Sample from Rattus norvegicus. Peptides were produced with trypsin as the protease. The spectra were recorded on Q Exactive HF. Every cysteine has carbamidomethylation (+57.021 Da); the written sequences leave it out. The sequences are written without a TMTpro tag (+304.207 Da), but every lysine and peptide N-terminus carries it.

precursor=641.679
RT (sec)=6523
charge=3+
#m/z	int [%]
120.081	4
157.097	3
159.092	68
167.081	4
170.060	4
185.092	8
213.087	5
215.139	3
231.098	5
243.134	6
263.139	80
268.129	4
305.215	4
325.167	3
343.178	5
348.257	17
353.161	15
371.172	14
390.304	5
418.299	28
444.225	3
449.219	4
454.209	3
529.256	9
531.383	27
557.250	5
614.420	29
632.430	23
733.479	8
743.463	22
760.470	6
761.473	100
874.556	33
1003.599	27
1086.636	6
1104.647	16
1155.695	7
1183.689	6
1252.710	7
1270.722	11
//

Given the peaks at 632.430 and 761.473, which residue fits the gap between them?
The gap amounts to 129.043; the matching residue is glutamate (E) at residue mass 129.043.

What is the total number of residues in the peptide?
It contains 13 residues.

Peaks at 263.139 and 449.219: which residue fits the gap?
The gap is 186.080, which matches tryptophan (W), residue mass 186.079.

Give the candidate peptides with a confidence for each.
LLTELETPSWWPF - 99%

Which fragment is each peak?
761.473 is b4 | 263.139 is y2 | 159.092 is imm W | 874.556 is b5 | 614.420 is b3-H2O | 418.299 is b1 | 1003.599 is b6 | 531.383 is b2 | 632.430 is b3 | 743.463 is b4-H2O | 1104.647 is b7 | 353.161 is PSW-H2O internal | 371.172 is PSW internal | 1270.722 is b9-H2O | 733.479 is a4 | 185.092 is PS internal | 1183.689 is b8-H2O | 243.134 is EL internal | 1086.636 is b7-H2O | 557.250 is PSWW internal | 390.304 is a1 | 213.087 is TE-H2O internal | 231.098 is TE internal | 449.219 is y3 | 305.215 is tag ion | 167.081 is PS-H2O internal | 120.081 is imm F | 215.139 is LT internal | 157.097 is PS-CO internal

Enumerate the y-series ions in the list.
y2 and y3.

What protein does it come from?
Synaptosomal-associated protein 47 (Snap47, Q6P6S0), residues 167 to 179.